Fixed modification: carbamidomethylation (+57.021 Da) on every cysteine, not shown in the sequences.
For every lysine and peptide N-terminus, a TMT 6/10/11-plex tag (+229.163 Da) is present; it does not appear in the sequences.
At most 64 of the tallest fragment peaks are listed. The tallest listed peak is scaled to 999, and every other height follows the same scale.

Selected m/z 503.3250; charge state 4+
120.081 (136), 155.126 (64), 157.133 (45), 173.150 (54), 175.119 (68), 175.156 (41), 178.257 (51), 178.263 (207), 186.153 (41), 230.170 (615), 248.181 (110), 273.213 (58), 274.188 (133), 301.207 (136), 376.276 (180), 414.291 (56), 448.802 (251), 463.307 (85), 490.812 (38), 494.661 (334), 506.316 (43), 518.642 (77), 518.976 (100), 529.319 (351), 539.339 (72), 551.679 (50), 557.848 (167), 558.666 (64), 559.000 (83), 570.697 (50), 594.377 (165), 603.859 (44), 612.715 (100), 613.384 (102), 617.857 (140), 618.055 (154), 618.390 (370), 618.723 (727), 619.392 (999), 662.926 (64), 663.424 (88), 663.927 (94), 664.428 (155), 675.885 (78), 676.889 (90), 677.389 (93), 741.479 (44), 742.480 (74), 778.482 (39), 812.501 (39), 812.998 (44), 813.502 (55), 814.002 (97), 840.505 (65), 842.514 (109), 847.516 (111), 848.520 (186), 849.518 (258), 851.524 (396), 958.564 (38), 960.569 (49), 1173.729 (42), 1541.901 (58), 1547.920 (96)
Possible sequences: {"AIDLKDKYK": "99%"}
Calculated mass: 2009.2696 Da
Error: +0.6 ppm
Bonds covered: 7 of 8
Observed mass: 2009.271 Da
Fragment matches: 230.170 = cleaved tag, 273.213 = a1, 301.207 = b1, 376.276 = y1, 414.291 = b2, 448.802 = y3²⁺, 494.661 = y6³⁺, 506.316 = y4²⁺, 529.319 = b3, 539.339 = y2, 557.848 = b6²⁺, 570.697 = y8³⁺

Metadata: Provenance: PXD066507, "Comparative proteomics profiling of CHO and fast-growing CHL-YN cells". Sample organism: Cricetulus griseus. Sample conditions: tmt channels: CHO-K1-IgG cells, CHL-YN-IgG cells, lung tissue (triplicates); fraction: 24. Protease: trypsin. These are HCD spectra acquired on Orbitrap Fusion Lumos.